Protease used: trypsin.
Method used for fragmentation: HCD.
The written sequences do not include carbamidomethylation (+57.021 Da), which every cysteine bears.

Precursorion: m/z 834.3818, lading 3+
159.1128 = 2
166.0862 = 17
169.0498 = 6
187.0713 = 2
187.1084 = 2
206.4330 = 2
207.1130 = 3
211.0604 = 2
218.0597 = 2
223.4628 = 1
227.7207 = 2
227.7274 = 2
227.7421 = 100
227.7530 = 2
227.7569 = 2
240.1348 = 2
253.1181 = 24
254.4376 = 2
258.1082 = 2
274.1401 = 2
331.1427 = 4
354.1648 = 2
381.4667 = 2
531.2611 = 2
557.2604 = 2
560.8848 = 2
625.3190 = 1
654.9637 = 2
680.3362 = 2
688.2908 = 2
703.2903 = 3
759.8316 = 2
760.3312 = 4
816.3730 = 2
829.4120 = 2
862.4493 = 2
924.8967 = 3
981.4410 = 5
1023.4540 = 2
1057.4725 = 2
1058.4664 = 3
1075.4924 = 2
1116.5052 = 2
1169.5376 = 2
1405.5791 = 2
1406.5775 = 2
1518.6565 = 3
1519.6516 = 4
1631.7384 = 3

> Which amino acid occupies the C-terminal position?
Phenylalanine (F)

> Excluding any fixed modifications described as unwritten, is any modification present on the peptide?
No modification to report.

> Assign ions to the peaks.
y1+: 166.0862
y2+: 253.1181
b2+: 187.0713
b5+: 557.2604
b6+: 688.2908
b12+: 1405.5791
b12++: 703.2903
b13+: 1518.6565
b13++: 759.8316
b14+: 1631.7384
b14++: 816.3730
b16++: 924.8967
b17++: 981.4410
b18-NH3++: 1023.4540
b20-NH3++: 1116.5052
int SVS: 274.1401
int ICG: 331.1427
b12+ isotope: 1406.5775
b13+ isotope: 1519.6516

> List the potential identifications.
1) ADQELMTYSHDNIICGITSVSF (firm)

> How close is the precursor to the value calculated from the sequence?
Taking 834.3823 as the calculated m/z, the error equals -0.6 ppm.

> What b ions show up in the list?
b2, b5, b6, b12, b13, b14, b16 and b17.

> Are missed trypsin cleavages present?
No site was missed.

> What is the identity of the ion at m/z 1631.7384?
Ion b14+ is the peak at m/z 1631.7384: the first 14 residues (ADQELMTYSHDNII), charge 1+.